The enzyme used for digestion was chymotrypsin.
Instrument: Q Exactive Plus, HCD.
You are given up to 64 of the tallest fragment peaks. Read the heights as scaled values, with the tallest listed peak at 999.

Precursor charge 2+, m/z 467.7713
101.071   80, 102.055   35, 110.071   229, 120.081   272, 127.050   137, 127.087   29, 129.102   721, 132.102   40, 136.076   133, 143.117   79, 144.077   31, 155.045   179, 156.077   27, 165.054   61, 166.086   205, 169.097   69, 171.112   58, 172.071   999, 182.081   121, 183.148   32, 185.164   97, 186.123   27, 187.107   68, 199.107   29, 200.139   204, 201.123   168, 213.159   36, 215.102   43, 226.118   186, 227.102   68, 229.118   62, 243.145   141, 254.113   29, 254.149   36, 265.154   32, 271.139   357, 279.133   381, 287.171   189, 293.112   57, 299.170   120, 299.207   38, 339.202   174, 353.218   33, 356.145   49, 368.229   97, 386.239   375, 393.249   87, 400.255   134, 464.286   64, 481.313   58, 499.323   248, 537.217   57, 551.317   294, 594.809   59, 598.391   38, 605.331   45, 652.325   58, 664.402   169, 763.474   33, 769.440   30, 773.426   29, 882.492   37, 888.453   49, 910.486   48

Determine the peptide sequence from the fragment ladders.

The neutral mass is 933.528 Da for the 2+ precursor at m/z 467.7713.

y series | from C-terminus | start H2O + H+ (19.018):
y1 166.086: +147.068 = F
y2 265.154: +99.068 = V
y3 393.249: +128.095 = K
y4 464.286: +71.037 = A
y5 551.317: +87.031 = S
y6 664.402: +113.085 = L/I
y7 763.474: +99.072 = V
Last y ion to whole peptide (MH+): 171.06 = a mass that would fit G + N

Reading from the N-terminal end, the b series starts at a proton (1.007):
b2 172.071: +171.064 = a mass that would fit G + N
b3 271.139: +99.068 = V

Sequence with mass gaps: {171.064}VLSAKVF. Leu and Ile weigh the same, so both are written L.

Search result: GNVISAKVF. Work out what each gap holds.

171.064 Da is GN, whose residues add up to 171.064.
Calculated mass 933.528 Da; observed 933.528 Da.

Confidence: 99%
Labelled peaks: F immonium 120.081, a2+ 144.077, b2-NH3+ 155.045, y1+ 166.086, b2+ 172.071, a3+ 243.145, b3-NH3+ 254.113, y2+ 265.154, b3+ 271.139, int. SAK 287.171, int. AKV 299.207, int. SAKV 386.239, y3+ 393.249, int. ISAK 400.255, y4+ 464.286, y5+ 551.317, y6+ 664.402, y7+ 763.474